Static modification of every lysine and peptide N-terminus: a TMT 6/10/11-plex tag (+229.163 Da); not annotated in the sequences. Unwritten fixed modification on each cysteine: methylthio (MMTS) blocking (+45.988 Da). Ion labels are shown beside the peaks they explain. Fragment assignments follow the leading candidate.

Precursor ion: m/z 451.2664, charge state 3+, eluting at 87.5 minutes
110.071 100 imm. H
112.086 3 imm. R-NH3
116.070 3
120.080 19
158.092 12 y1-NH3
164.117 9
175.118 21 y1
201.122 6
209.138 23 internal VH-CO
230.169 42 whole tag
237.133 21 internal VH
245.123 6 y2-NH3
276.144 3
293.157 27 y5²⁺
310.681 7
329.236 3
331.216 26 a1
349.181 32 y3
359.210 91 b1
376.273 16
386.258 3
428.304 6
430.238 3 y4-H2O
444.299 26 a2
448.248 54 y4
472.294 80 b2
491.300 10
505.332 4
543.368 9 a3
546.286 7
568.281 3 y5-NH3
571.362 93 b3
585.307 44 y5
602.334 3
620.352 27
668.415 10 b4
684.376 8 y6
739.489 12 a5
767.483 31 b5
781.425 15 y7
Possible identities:
- EIVPVHVSSR (99%)
Chemical formula: C57[13C]4H103N16[15N]O17
Monoisotopic mass: 1350.7822 Da
Precursor error: -3.6 ppm
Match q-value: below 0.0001
Neutral mass: 1350.777 Da
Residues whose order the peaks leave open: none

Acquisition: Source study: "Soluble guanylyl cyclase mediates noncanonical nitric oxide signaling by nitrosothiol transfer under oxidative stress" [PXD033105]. Species in the dataset: Mus musculus and Rattus norvegicus. Proteins digested with trypsin, TMT 10-plex labelled, pooled, high-pH RP fractionated; biotinylated (formerly S-nitrosated) peptides enriched by avidin affinity; nano-LC C18 on Orbitrap, data-dependent CID MS/MS. Proteolysis was carried out with trypsin. The instrument used was Q Exactive HF.